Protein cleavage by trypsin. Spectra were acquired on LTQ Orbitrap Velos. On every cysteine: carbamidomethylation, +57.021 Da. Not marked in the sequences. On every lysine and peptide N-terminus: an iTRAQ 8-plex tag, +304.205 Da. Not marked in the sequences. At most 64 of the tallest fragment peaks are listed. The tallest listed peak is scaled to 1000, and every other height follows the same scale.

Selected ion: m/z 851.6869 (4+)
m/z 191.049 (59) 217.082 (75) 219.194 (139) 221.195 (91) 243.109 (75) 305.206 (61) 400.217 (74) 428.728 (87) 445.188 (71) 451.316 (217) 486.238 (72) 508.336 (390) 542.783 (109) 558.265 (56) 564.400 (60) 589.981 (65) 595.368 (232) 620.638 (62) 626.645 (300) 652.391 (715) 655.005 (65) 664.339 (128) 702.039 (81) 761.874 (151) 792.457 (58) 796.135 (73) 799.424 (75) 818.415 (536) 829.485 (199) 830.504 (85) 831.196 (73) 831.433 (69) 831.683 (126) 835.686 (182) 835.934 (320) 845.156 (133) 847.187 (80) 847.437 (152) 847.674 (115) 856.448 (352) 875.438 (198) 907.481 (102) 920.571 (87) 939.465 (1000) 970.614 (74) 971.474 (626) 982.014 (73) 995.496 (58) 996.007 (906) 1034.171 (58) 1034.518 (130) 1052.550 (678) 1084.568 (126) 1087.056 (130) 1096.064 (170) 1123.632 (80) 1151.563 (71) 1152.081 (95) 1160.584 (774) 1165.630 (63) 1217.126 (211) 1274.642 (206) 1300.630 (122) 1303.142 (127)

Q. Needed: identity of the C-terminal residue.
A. Lysine, i.e. K.

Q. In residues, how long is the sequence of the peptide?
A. 29 amino acid residues.

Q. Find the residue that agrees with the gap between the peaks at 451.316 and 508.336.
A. Taking the difference yields 57.020, in agreement with glycine (G), residue mass 57.021.

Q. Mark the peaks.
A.
217.082: int SE
243.109: int NQ
400.217: y5²⁺
428.728: y6²⁺
451.316: y1
486.238: y7²⁺
508.336: y2
542.783: y8²⁺
595.368: y3
652.391: y4
761.874: b14²⁺
799.424: y5
818.415: b15²⁺
835.686: parent-CH4SO⁴⁺
835.934: parent-CH4SO⁴⁺ iso1
847.187: parent-H2O⁴⁺
847.437: parent-H2O⁴⁺ iso1
856.448: y6
875.438: b16²⁺
907.481: y7-CH4SO
939.465: b17²⁺
971.474: y7
996.007: b18²⁺
1052.550: b19²⁺
1084.568: y8
1087.056: b20-H2O²⁺
1096.064: b20²⁺
1152.081: b21-NH3²⁺
1160.584: b21²⁺
1217.126: b22²⁺
1274.642: b23²⁺
1300.630: y10
1303.142: b24²⁺

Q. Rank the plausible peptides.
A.
1. GAGGSGGSETSDRVINQILSEIDGM(+15.99)GSGK | confident, 99%

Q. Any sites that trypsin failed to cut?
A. Yes, 1: after R13.